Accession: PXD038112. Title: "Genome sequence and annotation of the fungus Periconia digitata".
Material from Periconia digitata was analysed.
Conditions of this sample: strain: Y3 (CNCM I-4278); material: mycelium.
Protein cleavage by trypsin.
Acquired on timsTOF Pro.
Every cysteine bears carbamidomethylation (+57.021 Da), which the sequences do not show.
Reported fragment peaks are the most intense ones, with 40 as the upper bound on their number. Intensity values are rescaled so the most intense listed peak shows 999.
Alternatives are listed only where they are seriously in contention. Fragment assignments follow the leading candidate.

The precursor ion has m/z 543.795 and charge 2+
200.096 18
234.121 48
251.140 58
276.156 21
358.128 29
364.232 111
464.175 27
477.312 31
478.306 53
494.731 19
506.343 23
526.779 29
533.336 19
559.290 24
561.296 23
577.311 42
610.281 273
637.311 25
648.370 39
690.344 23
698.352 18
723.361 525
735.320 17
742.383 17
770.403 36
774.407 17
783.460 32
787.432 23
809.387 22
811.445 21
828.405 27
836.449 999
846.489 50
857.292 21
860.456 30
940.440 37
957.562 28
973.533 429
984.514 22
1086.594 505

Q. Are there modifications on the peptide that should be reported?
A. None.

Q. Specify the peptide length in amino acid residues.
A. Residues: 10.

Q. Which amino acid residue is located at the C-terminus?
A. K, that is, lysine.

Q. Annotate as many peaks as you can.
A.
mz,ion
276.156,y2
610.281,y6
723.361,y7
836.449,y8
364.232,b3
477.312,b4
648.370,b7
811.445,b8
1086.594,precursor

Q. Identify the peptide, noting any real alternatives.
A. IHILGGGYEK
Assignment confidence: 0.99
Other contenders: none found

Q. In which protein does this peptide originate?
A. CRAL-TRIO domain-containing protein (PDIGIT_LOCUS12139, A0A9W4UQL7), residues 251 to 260.

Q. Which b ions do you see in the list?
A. b3, b4, b7 and b8.